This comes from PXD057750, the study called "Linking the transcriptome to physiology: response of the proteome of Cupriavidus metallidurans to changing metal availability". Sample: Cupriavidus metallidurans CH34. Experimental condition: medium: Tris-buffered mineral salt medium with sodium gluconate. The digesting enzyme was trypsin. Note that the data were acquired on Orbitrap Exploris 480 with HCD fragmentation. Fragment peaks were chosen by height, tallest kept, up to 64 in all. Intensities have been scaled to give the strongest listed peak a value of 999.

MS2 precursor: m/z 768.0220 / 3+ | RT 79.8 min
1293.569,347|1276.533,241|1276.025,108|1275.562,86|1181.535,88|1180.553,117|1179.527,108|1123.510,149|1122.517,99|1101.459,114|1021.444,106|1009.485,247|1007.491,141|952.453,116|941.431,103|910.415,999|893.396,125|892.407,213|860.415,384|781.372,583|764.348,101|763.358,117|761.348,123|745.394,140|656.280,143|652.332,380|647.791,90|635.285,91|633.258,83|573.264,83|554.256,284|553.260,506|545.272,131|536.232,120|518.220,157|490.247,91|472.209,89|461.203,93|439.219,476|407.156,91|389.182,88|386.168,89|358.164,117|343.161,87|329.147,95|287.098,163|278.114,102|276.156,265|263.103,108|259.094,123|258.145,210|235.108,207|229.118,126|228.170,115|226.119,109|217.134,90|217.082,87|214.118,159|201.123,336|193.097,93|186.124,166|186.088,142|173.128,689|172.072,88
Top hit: VKDGPFTDFN(+0.98)GNVEEVNYEK [95%]
Formula: C102H148N24O37
Mass error: +0.2 ppm
Share of listed intensity explained: 72%
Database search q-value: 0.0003
From protein: Transcription termination/antitermination protein NusG (nusG, Q1LI15)
Location: 148-167
Organism: Cupriavidus metallidurans
Neutral mass: 2301.044 Da
Order not shown by the fragments: V1-K2, D3-T7, E19-K20
Marked peaks:
1293.569,347 b12|1276.533,241 b12-NH3|1276.025,108 ?|1275.562,86 b12-H2O|1181.535,88 ?|1180.553,117 y10|1179.527,108 b11|1123.510,149 y9|1122.517,99 b10|1101.459,114 ?|1021.444,106 ?|1009.485,247 y8|1007.491,141 b9|952.453,116 ?|941.431,103 ?|910.415,999 y7|893.396,125 y7-NH3|892.407,213 y7-H2O|860.415,384 b8|781.372,583 y6|764.348,101 y6-NH3|763.358,117 y6-H2O|761.348,123 b14++|745.394,140 b7|656.280,143 ?|652.332,380 y5|647.791,90 ?|635.285,91 ?|633.258,83 ?|573.264,83 ?|554.256,284 ?|553.260,506 y4|545.272,131 ?|536.232,120 y4-NH3|518.220,157 ?|490.247,91 ?|472.209,89 ?|461.203,93 int(PFTD)|439.219,476 y3|407.156,91 int(NYE)|389.182,88 ?|386.168,89 int(N(+0.98)GNV)|358.164,117 ?|343.161,87 int(NVE)|329.147,95 ?|287.098,163 int(N(+0.98)GN)|278.114,102 int(NY)|276.156,265 y2|263.103,108 int(DF)|259.094,123 int(EE)|258.145,210 y2-H2O|235.108,207 int(DF-CO)|229.118,126 int(VE)|228.170,115 b2|226.119,109 ?|217.134,90 ?|217.082,87 int(TD)|214.118,159 int(NV)|201.123,336 int(VE-CO)|193.097,93 ?|186.124,166 int(NV-CO)|186.088,142 ?|173.128,689 ?|172.072,88 int(GN)